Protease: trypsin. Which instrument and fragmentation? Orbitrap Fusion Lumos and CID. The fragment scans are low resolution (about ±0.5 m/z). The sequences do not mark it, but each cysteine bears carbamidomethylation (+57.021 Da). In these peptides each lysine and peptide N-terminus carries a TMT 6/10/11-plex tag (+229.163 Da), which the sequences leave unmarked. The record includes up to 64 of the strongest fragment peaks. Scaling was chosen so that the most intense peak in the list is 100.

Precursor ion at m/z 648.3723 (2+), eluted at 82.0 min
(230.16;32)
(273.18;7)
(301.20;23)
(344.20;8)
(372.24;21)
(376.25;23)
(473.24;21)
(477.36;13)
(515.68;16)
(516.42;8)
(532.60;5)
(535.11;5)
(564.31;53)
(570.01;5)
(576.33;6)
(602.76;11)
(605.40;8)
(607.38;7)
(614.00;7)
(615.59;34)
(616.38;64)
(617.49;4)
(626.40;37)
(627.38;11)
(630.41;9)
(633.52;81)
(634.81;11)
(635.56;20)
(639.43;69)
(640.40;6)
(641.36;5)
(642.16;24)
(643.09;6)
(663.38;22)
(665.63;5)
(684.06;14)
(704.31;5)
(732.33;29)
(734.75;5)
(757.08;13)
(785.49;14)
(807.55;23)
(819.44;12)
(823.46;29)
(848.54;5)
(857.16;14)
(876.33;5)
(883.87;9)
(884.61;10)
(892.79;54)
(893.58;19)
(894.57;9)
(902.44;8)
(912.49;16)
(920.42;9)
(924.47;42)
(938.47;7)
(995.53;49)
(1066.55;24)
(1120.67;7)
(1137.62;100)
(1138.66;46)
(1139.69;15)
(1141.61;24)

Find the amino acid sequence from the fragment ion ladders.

The 2+ precursor ion, m/z 648.3723, has neutral mass 1294.730 Da.

The y ions, taken from the C-terminus, build up from water plus a proton (19.018):
y1 376.25: +357.23 = K(+229.16)
y2 477.36: +101.11 = T
y3 564.31: +86.95 = S
y4 663.38: +99.07 = V
y5 823.46: +160.08 = C(+57.02)
y6 924.47: +101.01 = T
y7 995.53: +71.06 = A
Between the last y ion and the whole peptide (MH+): 300.21 = A with the terminal +229.16

b ladder as read from the N-terminus, with a proton (1.007) as the base:
b1 301.20: +300.19 = A with the terminal +229.16
b2 372.24: +71.04 = A
b3 473.24: +101.00 = T
b5 732.33: +259.09 = maybe C(+57.02) + V, or M + Q; order not shown
b6 819.44: +87.11 = S
b7 920.42: +100.98 = T
From the last b ion to the whole peptide (MH+ - H2O): 357.31 = K(+229.16)

The match is AATCVSTK (calculated mass 1294.732 Da).

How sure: 99%
Ion assignments: 273.18 a1, 301.20 b1, 344.20 a2, 372.24 b2, 376.25 y1, 473.24 b3, 477.36 y2, 564.31 y3, 639.43 p-H2O^2, 663.38 y4, 704.31 a5, 732.33 b5, 819.44 b6, 823.46 y5, 902.44 b7-H2O, 920.42 b7, 924.47 y6, 995.53 y7